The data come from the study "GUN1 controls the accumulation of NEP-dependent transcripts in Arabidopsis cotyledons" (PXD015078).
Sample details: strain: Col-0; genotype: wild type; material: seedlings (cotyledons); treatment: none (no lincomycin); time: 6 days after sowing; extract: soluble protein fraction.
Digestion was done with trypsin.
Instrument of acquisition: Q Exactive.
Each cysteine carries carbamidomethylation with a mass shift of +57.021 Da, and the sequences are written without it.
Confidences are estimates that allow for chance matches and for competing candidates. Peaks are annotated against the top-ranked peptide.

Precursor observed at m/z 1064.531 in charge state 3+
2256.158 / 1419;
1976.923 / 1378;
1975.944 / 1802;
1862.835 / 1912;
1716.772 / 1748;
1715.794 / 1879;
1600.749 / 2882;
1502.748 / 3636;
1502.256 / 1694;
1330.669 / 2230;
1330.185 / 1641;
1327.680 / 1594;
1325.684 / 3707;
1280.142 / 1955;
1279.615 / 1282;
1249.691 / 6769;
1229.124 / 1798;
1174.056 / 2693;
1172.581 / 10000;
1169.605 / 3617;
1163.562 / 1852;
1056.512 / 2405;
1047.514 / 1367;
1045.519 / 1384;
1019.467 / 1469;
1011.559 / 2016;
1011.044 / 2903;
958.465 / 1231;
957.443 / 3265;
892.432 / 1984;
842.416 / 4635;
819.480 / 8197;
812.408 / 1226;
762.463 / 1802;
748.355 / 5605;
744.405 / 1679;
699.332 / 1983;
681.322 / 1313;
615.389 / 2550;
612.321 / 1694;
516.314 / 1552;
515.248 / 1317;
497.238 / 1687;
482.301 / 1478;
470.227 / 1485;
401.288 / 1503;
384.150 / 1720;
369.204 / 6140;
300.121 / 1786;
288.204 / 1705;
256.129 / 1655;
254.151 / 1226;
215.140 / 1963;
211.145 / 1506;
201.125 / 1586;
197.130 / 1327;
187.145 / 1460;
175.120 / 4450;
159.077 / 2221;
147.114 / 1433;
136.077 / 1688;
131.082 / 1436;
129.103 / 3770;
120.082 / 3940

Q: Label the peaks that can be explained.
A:
175.120: y1
369.204: y3
612.321: y5
842.416: y7
957.443: y8
1056.512: y9
1169.605: y10
1325.684: y12
1600.749: y14
1715.794: y15
1862.835: y16
1975.944: y17
1172.581: y21++
1229.124: y22++
1279.615: y23++
1330.185: y24++
159.077: b2
470.227: y8-H2O++
1163.562: y21-H2O++
515.248: b6-H2O
131.082: a2
256.129: PSA internal
482.301: PSALL internal
120.082: imm F

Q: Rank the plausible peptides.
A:
  SASSSLTTLPSALLFDCDGVLVDTEKDGHR [99%]

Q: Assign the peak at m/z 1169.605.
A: m/z 1169.605 is y10: the last 10 residues (LVDTEKDGHR), charge 1+.

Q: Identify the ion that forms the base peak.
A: The peak at m/z 1172.581 comes from y21++, that is, the last 21 residues (PSALLFDCDGVLVDTEKDGHR), charge 2+.